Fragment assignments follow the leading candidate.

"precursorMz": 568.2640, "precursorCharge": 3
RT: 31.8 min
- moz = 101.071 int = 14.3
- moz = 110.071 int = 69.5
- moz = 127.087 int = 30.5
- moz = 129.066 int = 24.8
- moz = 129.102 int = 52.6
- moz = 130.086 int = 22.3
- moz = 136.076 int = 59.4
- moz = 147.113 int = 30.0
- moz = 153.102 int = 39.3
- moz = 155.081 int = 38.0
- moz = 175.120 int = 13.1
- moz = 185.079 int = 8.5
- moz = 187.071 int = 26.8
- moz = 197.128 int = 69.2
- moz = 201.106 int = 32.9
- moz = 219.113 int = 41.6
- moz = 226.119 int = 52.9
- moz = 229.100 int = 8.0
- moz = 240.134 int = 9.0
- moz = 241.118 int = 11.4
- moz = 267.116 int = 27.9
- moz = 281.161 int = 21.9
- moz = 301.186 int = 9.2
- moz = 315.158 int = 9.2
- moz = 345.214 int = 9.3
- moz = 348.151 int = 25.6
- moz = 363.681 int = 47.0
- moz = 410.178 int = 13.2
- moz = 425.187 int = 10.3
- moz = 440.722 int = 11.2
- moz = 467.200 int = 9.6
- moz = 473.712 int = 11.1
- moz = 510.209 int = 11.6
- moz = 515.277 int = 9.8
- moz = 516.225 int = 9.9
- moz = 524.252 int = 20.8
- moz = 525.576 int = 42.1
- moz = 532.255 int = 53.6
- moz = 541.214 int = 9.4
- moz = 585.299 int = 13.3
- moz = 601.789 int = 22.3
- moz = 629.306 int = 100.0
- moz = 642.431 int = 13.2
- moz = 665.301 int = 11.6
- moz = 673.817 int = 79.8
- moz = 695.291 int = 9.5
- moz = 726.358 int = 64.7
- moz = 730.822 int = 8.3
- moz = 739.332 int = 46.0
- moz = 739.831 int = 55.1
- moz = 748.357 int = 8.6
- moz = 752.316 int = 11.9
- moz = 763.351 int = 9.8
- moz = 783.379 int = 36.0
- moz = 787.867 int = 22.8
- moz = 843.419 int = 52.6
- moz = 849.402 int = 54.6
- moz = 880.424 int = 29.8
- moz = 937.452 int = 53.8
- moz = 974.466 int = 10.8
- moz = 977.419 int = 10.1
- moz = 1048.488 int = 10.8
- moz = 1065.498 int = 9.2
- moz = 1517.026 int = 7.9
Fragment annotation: [(629.306, "y5"), (673.817, "y13²⁺"), (110.071, "imm(H)"), (726.358, "y6"), (739.831, "y14²⁺ M+1"), (937.452, "y9"), (532.255, "y4"), (226.119, "b3"), (129.102, "y1-H2O"), (363.681, "y6²⁺"), (739.332, "y14²⁺"), (525.576, "y15³⁺"), (155.081, "internal-GP"), (783.379, "y7"), (201.106, "internal-PM-CO"), (127.087, "internal-GP-CO"), (147.113, "y1"), (880.424, "y8"), (129.066, "b2"), (787.867, "y15²⁺"), (601.789, "y11²⁺"), (130.086, "y1-NH3"), (101.071, "a2"), (410.178, "internal-GSHQ"), (510.209, "internal-PMGSH"), (665.301, "y13-NH3²⁺"), (440.722, "y8²⁺"), (1048.488, "y10-NH3"), (977.419, "b11"), (1065.498, "y10"), (315.158, "y5²⁺"), (730.822, "y14-NH3²⁺"), (229.100, "internal-PM")]
Likeliest peptide: AGPMGSHQGPGPPPC[Carbamidomethyl]QK (0.99)
Formula: C71H111N23O22S2; Theoretical neutral mass: 1701.7715 Da; Precursor error: -0.8 ppm; Intensity explained: 64%; Protein: Golgi-associated RAB2 interactor protein 5B (GARIN5B, Q8N5Q1); Position in protein: 385-401; Species: Homo sapiens; Observed mass: 1701.770 Da; Residues whose order the peaks leave open: A1-G2, G5-S6, P14-Q16

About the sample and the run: Sample organism: Homo sapiens. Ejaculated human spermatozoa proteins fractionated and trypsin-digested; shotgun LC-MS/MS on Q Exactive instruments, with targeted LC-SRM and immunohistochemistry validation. Sample details: material: ejaculated spermatozoa. Enzymatic digestion was performed using trypsin. Fragmentation was done with HCD.